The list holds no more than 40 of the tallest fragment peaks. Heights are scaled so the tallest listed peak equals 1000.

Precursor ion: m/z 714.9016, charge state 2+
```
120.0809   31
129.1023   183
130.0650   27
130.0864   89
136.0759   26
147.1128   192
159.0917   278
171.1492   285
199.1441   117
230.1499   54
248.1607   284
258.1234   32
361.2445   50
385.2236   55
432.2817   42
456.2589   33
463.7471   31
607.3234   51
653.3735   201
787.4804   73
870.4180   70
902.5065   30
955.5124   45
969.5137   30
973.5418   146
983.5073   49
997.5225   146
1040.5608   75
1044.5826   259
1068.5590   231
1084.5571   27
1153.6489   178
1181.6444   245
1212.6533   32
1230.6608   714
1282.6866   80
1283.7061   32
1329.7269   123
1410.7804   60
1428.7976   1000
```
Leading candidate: VVWAADRQAALTK 99%
Mods: none
Chemical formula: C64H105N19O18
Theoretical neutral mass: 1427.7885 Da
Precursor error: +0.1 ppm
Share of listed intensity explained: 90%
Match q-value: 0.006
From protein: Methylcrotonoyl-CoA carboxylase subunit alpha, mitochondrial (MCCC1, Q96RQ3)
Location: 438-450
Protein's organism: Homo sapiens
Measured neutral mass: 1427.789 Da
Interpreted peaks:
* 129.1023 = y1-H2O+
* 130.0864 = y1-NH3+
* 147.1128 = y1+
* 159.0917 = imm(W)
* 171.1492 = a2+
* 199.1441 = b2+
* 230.1499 = y2-H2O+
* 248.1607 = y2+
* 258.1234 = WA internal
* 361.2445 = y3+
* 385.2236 = b3+
* 432.2817 = y4+
* 456.2589 = b4+
* 463.7471 = b8++
* 607.3234 = y11-NH3++
* 787.4804 = y7+
* 902.5065 = y8+
* 973.5418 = y9+
* 997.5225 = b9+
* 1040.5608 = a10+
* 1044.5826 = y10+
* 1068.5590 = b10+
* 1153.6489 = a11+
* 1181.6444 = b11+
* 1212.6533 = y11-H2O+
* 1230.6608 = y11+
* 1282.6866 = b12+
* 1329.7269 = y12+
* 1428.7976 = precursor+

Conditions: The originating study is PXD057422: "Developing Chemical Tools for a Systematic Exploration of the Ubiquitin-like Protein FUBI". The sample was prepared from Homo sapiens. Sample conditions: strain: HEK293T; material: cell lysate pulldown; extract: neutravidin affinity pulldown. Cleavage enzyme: trypsin. Data acquired on Orbitrap Exploris 480. Fragment peaks have been charge-reduced to 1+ wherever their charge could be determined.